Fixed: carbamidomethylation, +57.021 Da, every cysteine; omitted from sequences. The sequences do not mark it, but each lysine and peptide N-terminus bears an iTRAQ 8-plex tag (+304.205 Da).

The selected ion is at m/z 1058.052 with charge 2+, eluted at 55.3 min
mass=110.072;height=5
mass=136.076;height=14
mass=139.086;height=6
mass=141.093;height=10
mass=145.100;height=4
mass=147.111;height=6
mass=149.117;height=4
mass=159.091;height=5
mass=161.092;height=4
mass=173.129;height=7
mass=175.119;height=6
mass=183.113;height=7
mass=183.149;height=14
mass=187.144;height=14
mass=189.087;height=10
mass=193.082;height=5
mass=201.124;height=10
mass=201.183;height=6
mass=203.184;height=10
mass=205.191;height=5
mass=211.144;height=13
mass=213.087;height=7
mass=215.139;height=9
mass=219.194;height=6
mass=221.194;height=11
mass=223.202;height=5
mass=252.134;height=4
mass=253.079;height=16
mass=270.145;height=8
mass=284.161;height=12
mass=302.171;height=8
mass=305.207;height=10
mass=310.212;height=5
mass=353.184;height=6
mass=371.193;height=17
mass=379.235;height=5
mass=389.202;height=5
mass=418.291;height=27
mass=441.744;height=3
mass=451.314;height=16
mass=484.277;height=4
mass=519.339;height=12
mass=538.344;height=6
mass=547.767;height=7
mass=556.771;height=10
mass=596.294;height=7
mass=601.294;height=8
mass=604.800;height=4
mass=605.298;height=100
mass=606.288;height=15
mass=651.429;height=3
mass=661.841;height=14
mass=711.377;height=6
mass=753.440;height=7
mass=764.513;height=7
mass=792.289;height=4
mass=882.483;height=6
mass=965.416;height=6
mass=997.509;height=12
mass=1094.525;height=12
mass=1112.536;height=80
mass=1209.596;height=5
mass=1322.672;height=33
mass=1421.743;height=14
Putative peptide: LTSFEDDPLVSTVTISS
Est. probability: 99%
Calculated monoisotopic mass: 2114.0938 Da
Bond coverage: 10 of 16
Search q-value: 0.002
Protein: Xaa-Pro aminopeptidase 2 (C7M84_012074, A0A423UA16)
Location: 201-217
Species: Penaeus vannamei
Neutral mass: 2114.089 Da
Termini: one end was not made by the enzyme
Order not shown by the fragments: S3-F4, S11-I15
Interpreted peaks: y(2) 193.082; internal TVT-H2O 284.161; internal TVT 302.171; internal PLV 310.212; y(4)-H2O 389.202; b(1) 418.291; b(2) 519.339; b(4) 753.440; b(5) 882.483; b(6) 997.509; b(7)-H2O 1094.525; b(7) 1112.536; b(8) 1209.596; b(9) 1322.672; b(10) 1421.743

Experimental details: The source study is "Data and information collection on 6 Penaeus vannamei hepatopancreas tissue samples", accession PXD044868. Species of origin: Penaeus vannamei. Conditions of this sample: material: hepatopancreas; treatment: white spot syndrome virus infection; time: 12 h post infection. The proteins had been digested by trypsin. MS used: Q Exactive HF.